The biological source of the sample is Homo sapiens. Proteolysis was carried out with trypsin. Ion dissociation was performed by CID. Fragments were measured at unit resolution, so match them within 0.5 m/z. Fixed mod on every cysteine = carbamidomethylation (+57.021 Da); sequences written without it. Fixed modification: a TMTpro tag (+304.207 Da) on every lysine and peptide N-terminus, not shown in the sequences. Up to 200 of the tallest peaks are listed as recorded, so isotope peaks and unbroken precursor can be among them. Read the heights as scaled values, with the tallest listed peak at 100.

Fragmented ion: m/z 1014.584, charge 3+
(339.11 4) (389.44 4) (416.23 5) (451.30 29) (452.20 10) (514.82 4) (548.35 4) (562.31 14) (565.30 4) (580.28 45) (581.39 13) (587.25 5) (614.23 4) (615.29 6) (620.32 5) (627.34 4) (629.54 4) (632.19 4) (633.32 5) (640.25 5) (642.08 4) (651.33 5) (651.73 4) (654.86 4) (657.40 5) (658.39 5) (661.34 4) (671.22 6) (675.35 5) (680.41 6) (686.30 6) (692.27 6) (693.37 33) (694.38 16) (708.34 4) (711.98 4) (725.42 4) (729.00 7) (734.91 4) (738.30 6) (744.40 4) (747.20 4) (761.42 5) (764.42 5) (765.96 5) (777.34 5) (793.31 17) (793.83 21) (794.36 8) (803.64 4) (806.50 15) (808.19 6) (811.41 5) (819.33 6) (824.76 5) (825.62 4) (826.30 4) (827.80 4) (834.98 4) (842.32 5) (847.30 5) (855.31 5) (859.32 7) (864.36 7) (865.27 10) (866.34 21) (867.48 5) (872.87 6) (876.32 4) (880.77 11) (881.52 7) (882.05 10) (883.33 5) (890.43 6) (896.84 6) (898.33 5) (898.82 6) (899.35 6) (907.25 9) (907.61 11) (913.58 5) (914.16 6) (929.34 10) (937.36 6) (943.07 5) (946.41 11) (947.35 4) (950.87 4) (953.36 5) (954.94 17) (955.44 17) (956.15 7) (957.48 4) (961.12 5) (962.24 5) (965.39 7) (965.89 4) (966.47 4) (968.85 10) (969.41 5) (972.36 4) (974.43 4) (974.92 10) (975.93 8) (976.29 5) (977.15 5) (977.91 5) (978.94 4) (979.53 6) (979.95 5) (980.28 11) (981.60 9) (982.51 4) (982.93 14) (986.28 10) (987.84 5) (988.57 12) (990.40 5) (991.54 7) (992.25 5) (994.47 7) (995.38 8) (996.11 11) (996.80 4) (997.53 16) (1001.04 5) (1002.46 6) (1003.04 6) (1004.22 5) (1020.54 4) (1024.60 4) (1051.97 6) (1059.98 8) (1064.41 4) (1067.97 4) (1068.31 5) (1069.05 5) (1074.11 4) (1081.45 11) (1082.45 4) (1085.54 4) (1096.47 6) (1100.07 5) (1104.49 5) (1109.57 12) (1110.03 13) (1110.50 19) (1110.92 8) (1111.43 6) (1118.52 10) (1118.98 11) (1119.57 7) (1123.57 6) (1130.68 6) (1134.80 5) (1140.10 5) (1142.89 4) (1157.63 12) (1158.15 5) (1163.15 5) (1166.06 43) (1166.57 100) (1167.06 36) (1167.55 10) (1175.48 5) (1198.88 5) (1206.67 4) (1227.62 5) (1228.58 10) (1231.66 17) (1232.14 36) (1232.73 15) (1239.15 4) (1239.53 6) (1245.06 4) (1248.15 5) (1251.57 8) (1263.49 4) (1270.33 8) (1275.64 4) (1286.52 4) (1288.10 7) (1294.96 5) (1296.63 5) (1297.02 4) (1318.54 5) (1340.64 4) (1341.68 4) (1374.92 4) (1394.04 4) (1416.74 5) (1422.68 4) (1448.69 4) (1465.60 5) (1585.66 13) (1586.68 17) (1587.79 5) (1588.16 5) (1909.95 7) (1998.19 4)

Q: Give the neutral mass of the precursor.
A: Computed: 3040.730 Da. Method: (m/z − 1.00728) × 3.

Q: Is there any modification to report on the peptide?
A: No modifications to list.

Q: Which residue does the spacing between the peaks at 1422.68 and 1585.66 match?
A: Delta = 162.98; match: tyrosine (Y) (residue mass 163.06).

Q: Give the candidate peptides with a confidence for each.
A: FLESVEGNQNYPLLLLTLLEK
ID confidence: 99%

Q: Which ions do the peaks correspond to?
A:
451.30  y1
562.31  y2-H2O
565.30  b2
580.28  y2
581.39  y2 M+1
675.35  y3-H2O
693.37  y3
793.83  b11++
806.50  y4
907.61  y5
946.41  b14-H2O++ or b14-NH3++
954.94  b14++
988.57  y14++
1020.54  y6
1081.45  y16++
1109.57  b17-H2O++
1118.98  b17++
1166.06  b18-H2O++
1232.14  b19++
1239.15  y19++
1422.68  b10
1585.66  b11

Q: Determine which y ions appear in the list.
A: y1, y2, y3, y4, y5, y6, y14, y16 and y19.